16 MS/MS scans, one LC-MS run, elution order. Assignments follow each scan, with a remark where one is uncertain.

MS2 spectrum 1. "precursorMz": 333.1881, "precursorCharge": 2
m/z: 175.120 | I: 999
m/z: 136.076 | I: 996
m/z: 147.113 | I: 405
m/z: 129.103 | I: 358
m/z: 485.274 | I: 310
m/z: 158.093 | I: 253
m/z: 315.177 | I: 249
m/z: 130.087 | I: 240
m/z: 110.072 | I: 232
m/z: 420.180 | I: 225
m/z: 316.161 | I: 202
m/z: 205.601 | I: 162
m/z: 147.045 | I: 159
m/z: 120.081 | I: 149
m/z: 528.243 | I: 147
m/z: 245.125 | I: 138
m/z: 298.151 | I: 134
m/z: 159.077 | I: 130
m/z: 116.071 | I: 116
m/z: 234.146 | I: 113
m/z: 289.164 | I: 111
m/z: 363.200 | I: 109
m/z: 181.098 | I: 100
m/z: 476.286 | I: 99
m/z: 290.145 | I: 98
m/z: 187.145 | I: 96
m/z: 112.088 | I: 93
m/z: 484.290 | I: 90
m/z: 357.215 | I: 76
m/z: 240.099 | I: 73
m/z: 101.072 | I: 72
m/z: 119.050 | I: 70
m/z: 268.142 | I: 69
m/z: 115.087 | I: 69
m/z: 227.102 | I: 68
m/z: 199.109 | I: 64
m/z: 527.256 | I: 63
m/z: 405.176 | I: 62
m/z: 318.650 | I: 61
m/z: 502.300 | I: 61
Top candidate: no confident match

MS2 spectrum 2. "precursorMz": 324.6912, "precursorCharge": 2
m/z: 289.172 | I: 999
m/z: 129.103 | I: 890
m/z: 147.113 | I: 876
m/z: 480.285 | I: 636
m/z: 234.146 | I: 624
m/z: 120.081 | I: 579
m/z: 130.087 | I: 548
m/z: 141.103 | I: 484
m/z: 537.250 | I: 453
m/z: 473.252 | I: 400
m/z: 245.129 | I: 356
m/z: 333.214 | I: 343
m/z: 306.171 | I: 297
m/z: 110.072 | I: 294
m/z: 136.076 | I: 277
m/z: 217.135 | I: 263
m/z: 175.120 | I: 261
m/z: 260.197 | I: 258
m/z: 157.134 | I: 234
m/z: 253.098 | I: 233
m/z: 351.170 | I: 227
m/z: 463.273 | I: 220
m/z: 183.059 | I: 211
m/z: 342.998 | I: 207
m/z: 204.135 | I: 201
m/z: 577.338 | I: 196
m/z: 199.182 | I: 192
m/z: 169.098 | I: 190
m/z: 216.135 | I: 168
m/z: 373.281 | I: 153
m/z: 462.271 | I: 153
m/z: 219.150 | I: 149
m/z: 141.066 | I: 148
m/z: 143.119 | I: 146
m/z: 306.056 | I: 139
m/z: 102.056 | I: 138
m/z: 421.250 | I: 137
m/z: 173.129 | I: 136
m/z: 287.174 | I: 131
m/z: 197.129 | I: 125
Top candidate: no confident match

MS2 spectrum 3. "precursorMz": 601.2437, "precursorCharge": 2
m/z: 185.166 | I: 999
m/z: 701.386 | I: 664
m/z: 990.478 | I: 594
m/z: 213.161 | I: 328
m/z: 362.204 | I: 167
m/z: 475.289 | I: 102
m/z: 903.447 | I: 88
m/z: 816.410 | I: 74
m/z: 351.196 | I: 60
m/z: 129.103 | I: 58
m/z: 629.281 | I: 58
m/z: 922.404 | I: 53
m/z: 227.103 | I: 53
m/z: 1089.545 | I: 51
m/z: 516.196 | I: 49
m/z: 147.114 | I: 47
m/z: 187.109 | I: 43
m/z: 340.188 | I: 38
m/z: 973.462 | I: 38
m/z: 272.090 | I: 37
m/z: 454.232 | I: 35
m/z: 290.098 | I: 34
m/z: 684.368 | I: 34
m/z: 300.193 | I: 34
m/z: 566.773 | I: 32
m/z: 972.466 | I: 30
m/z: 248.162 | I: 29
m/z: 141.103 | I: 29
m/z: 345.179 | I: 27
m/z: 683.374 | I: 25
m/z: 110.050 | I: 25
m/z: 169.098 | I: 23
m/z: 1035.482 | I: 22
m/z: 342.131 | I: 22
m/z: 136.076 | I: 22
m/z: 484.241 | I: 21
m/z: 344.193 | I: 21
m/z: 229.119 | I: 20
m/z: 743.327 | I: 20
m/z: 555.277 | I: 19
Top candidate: unassigned
Seems to contain ions of: LVSSDPEINTK (2+), giving 147.114 y1 | 213.161 b2 | 248.162 y2 | 300.193 b3 | 362.204 y3 | 475.289 y4 | 701.386 y6 | 816.410 y7 | 903.447 y8 | 990.478 y9 | 1089.545 y10

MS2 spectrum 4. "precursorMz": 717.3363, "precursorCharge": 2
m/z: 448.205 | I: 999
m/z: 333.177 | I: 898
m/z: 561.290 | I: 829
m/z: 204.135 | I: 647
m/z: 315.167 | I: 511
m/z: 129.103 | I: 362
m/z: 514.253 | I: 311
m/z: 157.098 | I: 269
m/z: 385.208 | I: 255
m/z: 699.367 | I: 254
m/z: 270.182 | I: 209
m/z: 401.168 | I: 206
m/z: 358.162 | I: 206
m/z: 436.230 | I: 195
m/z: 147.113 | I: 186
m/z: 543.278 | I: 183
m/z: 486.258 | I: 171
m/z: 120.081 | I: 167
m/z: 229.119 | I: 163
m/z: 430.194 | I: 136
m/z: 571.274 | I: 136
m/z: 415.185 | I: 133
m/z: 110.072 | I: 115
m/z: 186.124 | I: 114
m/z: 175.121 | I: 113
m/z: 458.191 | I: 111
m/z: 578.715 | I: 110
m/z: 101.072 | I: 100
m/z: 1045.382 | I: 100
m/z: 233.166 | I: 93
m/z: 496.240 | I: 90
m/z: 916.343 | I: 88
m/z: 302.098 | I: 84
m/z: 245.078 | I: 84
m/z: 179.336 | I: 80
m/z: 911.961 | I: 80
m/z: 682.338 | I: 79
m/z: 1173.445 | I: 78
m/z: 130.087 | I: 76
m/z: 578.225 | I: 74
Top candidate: none found

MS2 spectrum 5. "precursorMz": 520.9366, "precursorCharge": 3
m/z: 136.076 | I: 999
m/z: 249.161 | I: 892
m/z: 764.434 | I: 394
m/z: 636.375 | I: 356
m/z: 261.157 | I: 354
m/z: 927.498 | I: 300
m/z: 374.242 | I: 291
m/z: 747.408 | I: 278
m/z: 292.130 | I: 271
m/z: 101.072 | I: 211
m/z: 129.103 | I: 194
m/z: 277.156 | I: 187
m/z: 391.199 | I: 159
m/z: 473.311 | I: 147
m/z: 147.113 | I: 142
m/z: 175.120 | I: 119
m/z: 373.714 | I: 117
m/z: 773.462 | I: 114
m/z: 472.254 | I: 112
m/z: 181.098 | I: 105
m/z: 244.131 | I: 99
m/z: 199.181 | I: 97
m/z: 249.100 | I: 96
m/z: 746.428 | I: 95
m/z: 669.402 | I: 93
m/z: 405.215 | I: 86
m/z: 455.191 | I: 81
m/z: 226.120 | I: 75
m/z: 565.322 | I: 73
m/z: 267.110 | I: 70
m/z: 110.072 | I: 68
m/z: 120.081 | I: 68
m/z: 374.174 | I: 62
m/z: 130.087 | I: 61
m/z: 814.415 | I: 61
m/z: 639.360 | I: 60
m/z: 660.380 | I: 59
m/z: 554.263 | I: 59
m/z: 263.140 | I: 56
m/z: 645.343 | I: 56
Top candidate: no confident match

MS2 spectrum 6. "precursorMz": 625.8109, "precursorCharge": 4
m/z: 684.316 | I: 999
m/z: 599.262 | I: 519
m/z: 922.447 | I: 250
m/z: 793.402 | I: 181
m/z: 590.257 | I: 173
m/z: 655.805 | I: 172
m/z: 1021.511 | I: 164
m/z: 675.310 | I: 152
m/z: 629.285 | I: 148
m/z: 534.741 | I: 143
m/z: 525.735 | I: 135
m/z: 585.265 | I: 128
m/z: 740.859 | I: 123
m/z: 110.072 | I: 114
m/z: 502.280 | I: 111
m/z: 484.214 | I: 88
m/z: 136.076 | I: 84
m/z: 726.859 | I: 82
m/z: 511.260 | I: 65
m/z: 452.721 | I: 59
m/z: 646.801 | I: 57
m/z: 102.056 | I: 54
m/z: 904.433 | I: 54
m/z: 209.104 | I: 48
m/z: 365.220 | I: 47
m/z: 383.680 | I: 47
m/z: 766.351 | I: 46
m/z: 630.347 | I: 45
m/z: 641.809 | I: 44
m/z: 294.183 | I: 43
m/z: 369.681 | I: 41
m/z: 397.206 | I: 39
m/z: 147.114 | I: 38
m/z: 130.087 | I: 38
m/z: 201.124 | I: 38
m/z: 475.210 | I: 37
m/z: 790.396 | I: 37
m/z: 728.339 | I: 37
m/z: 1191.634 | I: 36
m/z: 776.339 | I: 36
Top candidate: not identified

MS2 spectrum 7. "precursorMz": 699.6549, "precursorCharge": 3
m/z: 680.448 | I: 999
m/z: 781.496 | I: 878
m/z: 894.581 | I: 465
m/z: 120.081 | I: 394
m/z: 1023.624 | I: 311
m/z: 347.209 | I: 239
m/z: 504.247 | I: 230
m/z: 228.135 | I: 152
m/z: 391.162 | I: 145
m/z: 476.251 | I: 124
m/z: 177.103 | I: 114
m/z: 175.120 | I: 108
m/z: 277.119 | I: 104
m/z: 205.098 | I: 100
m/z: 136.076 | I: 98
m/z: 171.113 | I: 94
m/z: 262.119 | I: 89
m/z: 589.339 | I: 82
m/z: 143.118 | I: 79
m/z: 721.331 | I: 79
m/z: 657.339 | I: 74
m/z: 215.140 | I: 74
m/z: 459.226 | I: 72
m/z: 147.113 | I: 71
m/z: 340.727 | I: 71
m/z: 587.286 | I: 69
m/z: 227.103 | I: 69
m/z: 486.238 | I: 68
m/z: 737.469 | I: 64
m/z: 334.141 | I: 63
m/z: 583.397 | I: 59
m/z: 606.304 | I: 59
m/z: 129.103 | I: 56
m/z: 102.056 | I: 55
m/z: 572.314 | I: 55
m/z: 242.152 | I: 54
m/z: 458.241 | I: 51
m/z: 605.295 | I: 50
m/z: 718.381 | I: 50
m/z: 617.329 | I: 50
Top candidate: no peptide assigned

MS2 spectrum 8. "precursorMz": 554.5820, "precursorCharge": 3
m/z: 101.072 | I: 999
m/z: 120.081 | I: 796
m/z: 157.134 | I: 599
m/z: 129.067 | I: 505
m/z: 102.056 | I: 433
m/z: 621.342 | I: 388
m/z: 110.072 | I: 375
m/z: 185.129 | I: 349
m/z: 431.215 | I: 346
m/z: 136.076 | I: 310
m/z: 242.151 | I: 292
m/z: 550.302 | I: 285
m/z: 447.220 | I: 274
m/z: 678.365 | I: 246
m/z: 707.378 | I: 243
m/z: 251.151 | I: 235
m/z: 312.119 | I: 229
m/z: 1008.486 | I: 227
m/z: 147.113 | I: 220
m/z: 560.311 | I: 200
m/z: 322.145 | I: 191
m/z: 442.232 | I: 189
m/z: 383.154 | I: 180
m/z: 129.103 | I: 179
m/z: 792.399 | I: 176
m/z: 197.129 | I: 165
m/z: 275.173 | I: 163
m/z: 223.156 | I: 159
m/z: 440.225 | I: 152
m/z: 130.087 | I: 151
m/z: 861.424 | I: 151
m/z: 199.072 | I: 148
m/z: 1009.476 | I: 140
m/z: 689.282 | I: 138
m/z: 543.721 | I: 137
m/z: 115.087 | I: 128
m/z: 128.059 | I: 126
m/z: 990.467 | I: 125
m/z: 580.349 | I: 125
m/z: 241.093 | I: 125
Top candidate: unassigned

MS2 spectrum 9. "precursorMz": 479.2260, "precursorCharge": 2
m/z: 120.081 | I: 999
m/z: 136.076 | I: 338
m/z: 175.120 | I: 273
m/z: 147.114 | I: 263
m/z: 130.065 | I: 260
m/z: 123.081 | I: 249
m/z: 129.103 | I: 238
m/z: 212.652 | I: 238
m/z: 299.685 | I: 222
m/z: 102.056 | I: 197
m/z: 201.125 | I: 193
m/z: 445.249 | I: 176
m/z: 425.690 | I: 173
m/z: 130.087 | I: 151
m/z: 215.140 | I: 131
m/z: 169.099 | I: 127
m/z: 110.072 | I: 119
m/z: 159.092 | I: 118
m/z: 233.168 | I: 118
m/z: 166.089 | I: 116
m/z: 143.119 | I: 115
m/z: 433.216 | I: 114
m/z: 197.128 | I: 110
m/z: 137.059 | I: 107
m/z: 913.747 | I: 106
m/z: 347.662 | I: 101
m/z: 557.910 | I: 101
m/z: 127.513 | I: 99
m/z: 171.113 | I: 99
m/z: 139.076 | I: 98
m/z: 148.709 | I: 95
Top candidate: no confident match

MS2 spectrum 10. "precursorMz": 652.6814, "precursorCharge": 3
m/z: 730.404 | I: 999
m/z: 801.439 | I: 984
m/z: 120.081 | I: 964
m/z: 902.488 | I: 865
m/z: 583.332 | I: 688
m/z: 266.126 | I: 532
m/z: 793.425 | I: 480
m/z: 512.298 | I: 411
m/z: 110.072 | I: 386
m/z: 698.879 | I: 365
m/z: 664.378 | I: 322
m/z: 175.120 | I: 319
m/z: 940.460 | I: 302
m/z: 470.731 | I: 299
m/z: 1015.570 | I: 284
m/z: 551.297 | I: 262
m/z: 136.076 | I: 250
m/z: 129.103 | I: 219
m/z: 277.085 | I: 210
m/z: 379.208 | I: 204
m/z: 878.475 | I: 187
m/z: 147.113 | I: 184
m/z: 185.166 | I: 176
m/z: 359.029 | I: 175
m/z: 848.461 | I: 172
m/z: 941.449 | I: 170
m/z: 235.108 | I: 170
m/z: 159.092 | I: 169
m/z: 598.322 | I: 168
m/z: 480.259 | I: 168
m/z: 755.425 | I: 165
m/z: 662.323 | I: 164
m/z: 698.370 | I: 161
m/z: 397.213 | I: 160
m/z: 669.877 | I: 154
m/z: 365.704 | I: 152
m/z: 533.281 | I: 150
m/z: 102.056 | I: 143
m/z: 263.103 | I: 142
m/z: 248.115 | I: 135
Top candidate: unknown

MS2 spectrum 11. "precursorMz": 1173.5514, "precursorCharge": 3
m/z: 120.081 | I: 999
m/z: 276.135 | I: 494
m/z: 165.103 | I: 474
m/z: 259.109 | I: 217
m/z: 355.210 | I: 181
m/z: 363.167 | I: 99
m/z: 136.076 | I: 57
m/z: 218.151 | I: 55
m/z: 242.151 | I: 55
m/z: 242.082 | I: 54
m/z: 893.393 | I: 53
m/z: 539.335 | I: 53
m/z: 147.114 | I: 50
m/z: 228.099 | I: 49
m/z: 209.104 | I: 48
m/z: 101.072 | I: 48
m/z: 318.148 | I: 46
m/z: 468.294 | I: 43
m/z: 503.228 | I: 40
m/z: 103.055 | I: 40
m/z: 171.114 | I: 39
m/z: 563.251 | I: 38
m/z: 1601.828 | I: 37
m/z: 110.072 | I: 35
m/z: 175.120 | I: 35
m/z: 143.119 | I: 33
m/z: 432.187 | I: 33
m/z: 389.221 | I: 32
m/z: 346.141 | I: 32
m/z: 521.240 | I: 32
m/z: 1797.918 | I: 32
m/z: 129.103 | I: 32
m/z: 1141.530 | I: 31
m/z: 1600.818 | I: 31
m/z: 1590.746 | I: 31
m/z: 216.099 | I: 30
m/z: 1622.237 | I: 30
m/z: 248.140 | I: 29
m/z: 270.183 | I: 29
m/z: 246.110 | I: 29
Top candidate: no peptide assigned

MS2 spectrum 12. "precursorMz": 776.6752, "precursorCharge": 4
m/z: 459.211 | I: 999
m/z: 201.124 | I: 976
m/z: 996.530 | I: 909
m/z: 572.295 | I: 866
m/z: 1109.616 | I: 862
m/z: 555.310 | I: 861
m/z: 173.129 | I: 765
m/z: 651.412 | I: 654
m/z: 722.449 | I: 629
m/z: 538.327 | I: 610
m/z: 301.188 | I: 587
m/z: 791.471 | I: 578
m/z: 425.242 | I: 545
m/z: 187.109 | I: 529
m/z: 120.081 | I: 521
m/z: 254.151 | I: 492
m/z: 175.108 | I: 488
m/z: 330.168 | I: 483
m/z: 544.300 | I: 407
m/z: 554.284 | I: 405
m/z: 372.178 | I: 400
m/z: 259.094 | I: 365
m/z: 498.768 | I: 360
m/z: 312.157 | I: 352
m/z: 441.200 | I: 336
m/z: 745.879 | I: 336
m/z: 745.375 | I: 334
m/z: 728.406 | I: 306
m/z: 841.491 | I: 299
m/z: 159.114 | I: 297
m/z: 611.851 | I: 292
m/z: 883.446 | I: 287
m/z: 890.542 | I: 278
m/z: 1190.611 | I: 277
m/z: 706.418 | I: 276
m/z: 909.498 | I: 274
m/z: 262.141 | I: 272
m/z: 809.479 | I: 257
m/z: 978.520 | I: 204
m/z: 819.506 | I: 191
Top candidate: unknown

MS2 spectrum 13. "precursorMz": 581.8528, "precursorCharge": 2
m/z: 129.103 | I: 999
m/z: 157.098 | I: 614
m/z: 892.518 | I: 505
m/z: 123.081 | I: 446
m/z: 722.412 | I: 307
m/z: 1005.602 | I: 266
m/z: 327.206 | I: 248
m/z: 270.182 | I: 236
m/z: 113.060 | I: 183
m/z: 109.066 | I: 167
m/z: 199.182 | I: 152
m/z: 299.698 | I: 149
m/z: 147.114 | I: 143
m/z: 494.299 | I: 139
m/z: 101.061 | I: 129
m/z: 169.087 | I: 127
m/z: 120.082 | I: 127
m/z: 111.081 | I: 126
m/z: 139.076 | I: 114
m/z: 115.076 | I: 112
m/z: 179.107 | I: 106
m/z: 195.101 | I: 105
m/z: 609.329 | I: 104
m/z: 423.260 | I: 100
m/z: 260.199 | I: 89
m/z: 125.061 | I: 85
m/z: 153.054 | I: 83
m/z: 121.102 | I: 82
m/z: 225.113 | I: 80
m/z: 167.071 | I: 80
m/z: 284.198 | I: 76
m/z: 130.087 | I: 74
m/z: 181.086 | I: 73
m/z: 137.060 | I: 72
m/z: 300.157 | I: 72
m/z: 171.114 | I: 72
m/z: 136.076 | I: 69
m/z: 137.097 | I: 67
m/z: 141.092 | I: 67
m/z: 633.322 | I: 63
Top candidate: unassigned

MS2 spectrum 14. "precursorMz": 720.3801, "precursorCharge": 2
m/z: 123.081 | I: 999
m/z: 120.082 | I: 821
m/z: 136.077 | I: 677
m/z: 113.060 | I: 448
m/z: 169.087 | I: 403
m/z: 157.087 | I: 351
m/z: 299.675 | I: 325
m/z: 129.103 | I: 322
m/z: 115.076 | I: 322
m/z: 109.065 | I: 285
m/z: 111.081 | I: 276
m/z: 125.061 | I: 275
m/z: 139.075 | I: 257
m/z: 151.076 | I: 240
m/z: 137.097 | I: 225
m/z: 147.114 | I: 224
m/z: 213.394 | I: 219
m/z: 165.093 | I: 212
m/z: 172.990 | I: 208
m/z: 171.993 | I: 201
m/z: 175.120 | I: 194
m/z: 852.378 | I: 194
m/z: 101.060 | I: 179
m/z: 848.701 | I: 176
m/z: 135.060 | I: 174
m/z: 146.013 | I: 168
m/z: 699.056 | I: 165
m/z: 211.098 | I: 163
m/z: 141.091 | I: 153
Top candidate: no reliable match

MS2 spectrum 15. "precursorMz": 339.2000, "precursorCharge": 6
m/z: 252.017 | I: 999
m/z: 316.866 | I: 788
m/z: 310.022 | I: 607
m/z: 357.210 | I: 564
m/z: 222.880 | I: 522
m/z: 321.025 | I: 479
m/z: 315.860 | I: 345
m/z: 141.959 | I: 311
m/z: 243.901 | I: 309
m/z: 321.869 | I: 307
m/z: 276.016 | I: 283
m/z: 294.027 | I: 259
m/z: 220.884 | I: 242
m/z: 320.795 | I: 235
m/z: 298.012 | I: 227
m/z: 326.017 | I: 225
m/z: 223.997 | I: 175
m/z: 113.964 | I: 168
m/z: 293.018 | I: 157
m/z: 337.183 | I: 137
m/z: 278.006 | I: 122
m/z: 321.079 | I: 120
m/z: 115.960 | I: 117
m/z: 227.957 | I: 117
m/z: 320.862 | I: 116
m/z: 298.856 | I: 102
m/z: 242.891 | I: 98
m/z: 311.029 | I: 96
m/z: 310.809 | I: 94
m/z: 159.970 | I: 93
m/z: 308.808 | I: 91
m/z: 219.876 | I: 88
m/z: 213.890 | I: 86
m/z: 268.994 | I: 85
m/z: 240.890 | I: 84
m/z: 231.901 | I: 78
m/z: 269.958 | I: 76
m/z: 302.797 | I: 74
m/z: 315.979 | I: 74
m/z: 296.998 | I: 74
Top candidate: unknown

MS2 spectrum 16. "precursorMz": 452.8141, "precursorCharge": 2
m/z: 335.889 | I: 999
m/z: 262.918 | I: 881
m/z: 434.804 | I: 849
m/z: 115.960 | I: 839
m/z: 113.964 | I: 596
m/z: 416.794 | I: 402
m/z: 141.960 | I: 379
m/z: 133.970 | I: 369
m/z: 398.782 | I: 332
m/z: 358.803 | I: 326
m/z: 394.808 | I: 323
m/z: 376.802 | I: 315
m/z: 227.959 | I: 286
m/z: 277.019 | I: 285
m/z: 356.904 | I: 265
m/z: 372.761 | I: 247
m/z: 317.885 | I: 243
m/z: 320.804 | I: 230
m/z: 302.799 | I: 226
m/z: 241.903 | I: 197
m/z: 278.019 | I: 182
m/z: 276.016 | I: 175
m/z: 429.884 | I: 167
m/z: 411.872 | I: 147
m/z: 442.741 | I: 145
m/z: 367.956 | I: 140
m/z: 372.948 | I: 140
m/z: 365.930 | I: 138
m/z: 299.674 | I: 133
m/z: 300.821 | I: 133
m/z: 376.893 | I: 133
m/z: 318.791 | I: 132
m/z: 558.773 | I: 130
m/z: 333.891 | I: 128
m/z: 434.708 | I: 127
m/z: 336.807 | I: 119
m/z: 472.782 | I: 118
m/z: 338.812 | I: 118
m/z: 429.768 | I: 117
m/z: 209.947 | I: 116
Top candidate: unidentified

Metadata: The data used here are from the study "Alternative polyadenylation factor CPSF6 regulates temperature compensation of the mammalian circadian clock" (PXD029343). Source species: Homo sapiens. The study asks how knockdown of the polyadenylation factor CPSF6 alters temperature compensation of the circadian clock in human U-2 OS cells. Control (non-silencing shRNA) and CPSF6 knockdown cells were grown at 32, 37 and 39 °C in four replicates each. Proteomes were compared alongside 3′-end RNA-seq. Cells lysed in 4% SDS, reduced/alkylated, acetone-precipitated, LysC/trypsin digested, SDB-RPS StageTip cleanup; 120-min gradient on 50-cm C18 column, nanoLC 1200 coupled to Q Exactive HF-X, data-dependent top-15, label-free quantification. Digestion protease: trypsin. The experiment used HCD for fragmentation.